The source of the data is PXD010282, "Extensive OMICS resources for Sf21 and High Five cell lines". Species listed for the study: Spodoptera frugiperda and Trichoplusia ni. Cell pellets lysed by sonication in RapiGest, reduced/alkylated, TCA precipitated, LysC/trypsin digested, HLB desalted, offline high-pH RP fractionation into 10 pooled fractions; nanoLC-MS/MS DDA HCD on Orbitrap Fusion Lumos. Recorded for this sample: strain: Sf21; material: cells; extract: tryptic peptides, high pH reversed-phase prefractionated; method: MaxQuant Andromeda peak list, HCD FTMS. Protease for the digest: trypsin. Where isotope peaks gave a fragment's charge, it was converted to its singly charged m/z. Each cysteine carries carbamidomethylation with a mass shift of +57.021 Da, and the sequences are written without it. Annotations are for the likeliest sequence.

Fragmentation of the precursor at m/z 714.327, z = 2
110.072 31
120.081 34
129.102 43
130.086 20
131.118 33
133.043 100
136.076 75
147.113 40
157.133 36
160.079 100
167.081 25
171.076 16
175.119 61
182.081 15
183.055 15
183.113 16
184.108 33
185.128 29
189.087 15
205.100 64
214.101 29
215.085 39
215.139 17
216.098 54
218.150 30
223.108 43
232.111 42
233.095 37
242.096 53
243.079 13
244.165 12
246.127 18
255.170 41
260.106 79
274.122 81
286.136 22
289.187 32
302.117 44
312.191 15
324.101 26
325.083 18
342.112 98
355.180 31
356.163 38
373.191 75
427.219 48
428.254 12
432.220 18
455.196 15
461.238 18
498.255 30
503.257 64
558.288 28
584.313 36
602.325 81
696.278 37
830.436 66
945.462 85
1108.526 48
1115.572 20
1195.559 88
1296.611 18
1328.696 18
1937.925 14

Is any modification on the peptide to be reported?
No.

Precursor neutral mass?
By the relation M = (m/z − 1.00728) × 2, M is 1426.639 Da.

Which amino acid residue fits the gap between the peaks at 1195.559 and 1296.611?
The gap comes to 101.052. The residue that fits is threonine (T), residue mass 101.048.

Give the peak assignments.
{"y1": 175.119, "y3": 432.220, "y4": 503.257, "y5": 602.325, "y7": 830.436, "y8": 945.462, "y9": 1108.526, "y10": 1195.559, "y11": 1296.611, "b2": 233.095, "y5-H2O": 584.313, "b2-H2O": 215.085, "b3-H2O": 302.117, "a2": 205.100, "imm. Y": 136.076}

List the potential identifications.
MTSYDDIVAQER
Est. probability: 99%